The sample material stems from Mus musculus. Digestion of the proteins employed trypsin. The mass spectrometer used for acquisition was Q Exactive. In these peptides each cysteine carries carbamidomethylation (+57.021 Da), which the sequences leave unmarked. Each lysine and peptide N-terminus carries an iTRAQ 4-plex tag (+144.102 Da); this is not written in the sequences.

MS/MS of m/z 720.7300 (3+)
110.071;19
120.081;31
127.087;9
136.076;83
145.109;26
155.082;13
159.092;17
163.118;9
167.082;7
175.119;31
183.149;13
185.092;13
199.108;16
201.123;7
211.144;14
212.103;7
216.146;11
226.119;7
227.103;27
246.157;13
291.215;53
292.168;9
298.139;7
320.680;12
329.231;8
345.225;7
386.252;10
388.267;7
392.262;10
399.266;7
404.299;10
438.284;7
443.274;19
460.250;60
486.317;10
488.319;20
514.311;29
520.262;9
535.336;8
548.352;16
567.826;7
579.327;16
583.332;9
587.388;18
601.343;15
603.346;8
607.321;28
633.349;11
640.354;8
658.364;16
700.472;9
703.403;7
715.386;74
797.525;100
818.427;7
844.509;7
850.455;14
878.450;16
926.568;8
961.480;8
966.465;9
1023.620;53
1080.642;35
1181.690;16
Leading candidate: ALGGASGGYTTGPEPLVSLLR
Match probability: 99%
Bond coverage: 18 of 20 | Taxon: Mus musculus | Measured neutral mass: 2159.168 Da
Peak annotations: 127.09: int(GP-CO), 136.08: immonium Y, 145.11: whole tag, 155.08: int(GP), 175.12: y1, 183.15: int(PL-CO), 199.11: int(PE-CO), 201.12: int(SL), 211.14: int(PL), 216.15: b1, 227.10: int(PE), 329.23: b2, 386.25: b3, 399.27: y7++, 443.27: b4, 486.32: a5, 488.32: y4, 514.31: b5, 583.33: b6-H2O, 587.39: y5, 601.34: b6, 640.35: b7-H2O, 658.36: b7, 700.47: y6, 715.39: b8, 797.53: y7, 850.46: y17-H2O++, 878.45: b9, 926.57: y8, 961.48: b10-H2O, 1023.62: y9, 1080.64: y10, 1181.69: y11